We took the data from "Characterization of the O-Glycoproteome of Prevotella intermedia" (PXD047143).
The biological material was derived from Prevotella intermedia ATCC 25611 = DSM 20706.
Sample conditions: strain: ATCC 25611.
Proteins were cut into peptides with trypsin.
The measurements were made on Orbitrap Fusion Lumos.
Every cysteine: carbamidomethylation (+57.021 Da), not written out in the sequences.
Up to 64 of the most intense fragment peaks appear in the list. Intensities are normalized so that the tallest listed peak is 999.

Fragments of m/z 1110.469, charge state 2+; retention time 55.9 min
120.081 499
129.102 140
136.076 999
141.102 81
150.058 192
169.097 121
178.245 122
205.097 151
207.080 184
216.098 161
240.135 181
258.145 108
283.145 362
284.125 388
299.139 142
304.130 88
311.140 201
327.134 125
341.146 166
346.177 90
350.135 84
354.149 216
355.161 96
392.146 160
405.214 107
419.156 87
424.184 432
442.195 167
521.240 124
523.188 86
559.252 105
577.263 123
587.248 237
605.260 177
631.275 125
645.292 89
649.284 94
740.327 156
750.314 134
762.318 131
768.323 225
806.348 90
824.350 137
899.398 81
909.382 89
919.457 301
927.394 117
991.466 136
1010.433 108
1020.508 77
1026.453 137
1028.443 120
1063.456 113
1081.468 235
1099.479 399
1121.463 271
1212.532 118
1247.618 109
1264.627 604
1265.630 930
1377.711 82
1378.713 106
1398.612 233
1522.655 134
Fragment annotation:
150.06 → y1 +M
207.08 → y2 +G
354.15 → y3 +F
1121.46 → y10
258.15 → b2 +EK
405.21 → b3 +F
649.28 → b5 +ED
927.39 → b7 +MF
1028.44 → b8 +T
1099.48 → b9 +A
240.14 → b2-18
631.28 → b5-18
762.32 → b6-18
909.38 → b7-18
1010.43 → b8-18
1081.47 → b9-18
1522.66 → b14-18
899.40 → a7
284.13 → internal PAD
341.15 → internal PADG
355.16 → internal APAD
392.15 → internal FED
442.20 → internal PADGT
523.19 → internal FEDM
605.26 → internal PADGTY
120.08 → imm. F
136.08 → imm. Y
Match: EKFEDMFTAPADGTYYFGM - 0.99
Chemical formula: C102H138N20O32S2 | Precursor neutral mass: 2218.923 Da | Specificity: one end was not made by the enzyme